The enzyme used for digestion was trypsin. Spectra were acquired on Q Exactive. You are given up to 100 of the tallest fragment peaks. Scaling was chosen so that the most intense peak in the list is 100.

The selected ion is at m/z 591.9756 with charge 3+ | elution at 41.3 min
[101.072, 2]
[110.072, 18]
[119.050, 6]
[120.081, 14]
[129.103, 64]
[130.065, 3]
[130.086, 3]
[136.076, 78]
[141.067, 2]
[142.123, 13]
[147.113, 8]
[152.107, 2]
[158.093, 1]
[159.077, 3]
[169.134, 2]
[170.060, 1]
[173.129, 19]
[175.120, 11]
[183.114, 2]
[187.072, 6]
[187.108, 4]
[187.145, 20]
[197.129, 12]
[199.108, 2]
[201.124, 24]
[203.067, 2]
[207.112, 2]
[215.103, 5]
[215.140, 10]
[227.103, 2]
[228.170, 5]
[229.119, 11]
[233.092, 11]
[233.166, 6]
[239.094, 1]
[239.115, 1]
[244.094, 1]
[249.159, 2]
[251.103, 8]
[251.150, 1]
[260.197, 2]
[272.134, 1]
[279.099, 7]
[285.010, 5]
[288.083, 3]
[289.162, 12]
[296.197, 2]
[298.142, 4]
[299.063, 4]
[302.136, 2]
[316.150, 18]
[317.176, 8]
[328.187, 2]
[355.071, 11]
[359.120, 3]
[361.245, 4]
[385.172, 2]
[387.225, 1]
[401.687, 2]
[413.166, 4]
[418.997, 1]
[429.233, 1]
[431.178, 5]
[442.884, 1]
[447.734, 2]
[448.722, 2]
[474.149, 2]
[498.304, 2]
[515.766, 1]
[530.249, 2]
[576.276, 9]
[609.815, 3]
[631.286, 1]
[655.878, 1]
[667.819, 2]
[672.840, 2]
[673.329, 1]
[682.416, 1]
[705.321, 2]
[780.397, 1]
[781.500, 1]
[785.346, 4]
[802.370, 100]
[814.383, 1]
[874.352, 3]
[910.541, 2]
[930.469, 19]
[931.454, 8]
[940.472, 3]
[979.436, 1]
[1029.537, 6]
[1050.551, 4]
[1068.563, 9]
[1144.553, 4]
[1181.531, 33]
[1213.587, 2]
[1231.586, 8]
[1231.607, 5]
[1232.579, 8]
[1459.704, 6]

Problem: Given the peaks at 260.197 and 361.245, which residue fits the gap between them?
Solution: The observed gap, 101.048, agrees with the residue mass of threonine (T), 101.048.

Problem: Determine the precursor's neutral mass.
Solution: From (m/z − 1.00728) × 3 we get 1772.905 Da.

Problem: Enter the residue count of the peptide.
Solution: The peptide has 16 residues.

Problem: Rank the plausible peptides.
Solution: YDADGDVKEVALHTIK
Chance of being right: 0.95

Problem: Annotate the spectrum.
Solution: imm(Y) at 136.076 | y1-H2O at 129.103 | imm(H) at 110.072 | y1 at 147.113 | a2 at 251.103 | b2 at 279.099 | y3 at 361.245 | y1-NH3 at 130.086 | y8 at 910.541 | y2 at 260.197 | y4 at 498.304 | y7 at 781.500
Looks chimeric with: ITVDISDVKPESAENR (3+, m/z 591.64): y1 at 175.120 | b2 at 215.140 | y2 at 289.162 | b4 at 429.233 | y5 at 576.276 | y6 at 705.321 | y7 at 802.370 | y8 at 930.469 | y9 at 1029.537 | y11 at 1231.586 | y13 at 1459.704